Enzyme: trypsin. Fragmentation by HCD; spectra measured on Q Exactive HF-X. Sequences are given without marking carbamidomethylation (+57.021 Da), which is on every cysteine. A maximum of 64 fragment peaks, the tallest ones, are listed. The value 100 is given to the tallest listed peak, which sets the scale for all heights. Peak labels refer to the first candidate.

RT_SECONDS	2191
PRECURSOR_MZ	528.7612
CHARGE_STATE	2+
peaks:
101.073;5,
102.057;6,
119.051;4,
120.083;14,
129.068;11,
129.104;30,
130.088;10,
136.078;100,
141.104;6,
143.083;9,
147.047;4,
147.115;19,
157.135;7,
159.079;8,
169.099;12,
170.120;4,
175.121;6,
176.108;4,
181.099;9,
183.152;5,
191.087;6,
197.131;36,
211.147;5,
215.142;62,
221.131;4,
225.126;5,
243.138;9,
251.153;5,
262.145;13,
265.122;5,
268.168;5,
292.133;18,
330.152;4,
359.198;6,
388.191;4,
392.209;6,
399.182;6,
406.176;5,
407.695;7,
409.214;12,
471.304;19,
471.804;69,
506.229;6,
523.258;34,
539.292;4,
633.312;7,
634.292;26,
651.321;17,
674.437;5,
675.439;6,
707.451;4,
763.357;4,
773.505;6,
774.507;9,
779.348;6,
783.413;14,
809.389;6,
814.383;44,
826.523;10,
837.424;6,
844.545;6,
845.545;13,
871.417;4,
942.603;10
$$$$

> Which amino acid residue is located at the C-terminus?
K, that is, lysine.

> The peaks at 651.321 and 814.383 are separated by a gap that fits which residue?
Gap of 163.062 observed, consistent with residue mass 163.063 for tyrosine (Y).

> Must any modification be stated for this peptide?
No reportable modification.

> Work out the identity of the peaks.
{"y1 +K": 147.115, "y2 +D": 262.145, "y3 +F": 409.214, "y4 +N": 523.258, "y5 +Q": 651.321, "y6 +Y": 814.383, "y6++": 407.695, "b2 +EI": 243.138, "y1-H2O": 129.104, "y1-NH3": 130.088, "y4-NH3": 506.229, "y5-H2O": 633.312, "y5-NH3": 634.292, "y6-NH3++": 399.182, "b2-H2O": 225.126, "b3-H2O": 388.191, "a1": 102.057, "a2": 215.142, "YQ internal": 292.133, "YQN internal": 406.176, "imm Q": 101.073, "imm F": 120.083, "imm Y": 136.078}

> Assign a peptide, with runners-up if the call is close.
EIYQNFDK
Probability: 98%

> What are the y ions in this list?
y1, y2, y3, y4, y5 and y6.